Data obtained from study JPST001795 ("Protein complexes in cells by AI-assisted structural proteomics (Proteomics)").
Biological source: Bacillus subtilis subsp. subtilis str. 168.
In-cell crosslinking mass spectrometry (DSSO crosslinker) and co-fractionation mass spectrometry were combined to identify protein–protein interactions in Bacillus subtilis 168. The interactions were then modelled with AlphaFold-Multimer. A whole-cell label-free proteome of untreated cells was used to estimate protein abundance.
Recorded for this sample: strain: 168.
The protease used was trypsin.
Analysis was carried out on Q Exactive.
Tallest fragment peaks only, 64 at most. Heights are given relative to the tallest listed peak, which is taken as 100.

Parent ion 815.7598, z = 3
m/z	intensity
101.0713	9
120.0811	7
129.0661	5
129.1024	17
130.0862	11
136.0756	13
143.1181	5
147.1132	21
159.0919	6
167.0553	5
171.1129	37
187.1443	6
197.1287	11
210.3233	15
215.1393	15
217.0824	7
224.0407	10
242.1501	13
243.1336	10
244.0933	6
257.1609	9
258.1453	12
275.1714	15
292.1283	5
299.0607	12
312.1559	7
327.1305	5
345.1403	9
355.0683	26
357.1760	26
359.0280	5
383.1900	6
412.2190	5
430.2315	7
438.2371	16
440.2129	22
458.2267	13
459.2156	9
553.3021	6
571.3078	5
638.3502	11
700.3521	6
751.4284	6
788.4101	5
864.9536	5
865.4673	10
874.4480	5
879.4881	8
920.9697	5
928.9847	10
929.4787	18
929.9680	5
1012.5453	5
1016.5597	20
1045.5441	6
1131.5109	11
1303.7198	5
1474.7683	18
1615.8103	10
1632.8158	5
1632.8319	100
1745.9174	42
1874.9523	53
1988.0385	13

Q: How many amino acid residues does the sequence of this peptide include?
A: The peptide is 23 residues long.

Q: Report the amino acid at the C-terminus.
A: Lysine (K)

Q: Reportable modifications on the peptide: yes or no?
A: The answer is no.

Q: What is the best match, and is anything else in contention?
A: LGADTIEIGTGNSSIHQLSLYQK (99%)

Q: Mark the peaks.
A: imm Q at 101.0713, int(GA) at 129.0661, y1-H2O at 129.1024, y1-NH3 at 130.0862, imm Y at 136.0756, a2 at 143.1181, y1 at 147.1132, b2 at 171.1129, int(TI-CO) at 187.1443, int(TI-H2O) at 197.1287, int(TI) at 215.1393, int(DT) at 217.0824, b3 at 242.1501, int(IE) at 243.1336, int(GAD) at 244.0933, y2-H2O at 257.1609, y2-NH3 at 258.1453, y2 at 275.1714, int(YQ) at 292.1283, int(GADT) at 345.1403, b4 at 357.1760, a5 at 430.2315, y3 at 438.2371, b5-H2O at 440.2129, b5 at 458.2267, b6-H2O at 553.3021, b6 at 571.3078, y5 at 638.3502, b7 at 700.3521, y6 at 751.4284, y14 2+ at 788.4101, y16-NH3 2+ at 864.9536, y7 at 879.4881, y17-H2O 2+ at 928.9847, y17-NH3 2+ at 929.4787, y8 at 1016.5597, y13 at 1474.7683, y15-NH3 at 1615.8103, y15 at 1632.8319, y16 at 1745.9174, y17 at 1874.9523, y18 at 1988.0385

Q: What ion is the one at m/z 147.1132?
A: The peak at m/z 147.1132 belongs to y1, i.e. the last residue (K), charge 1+.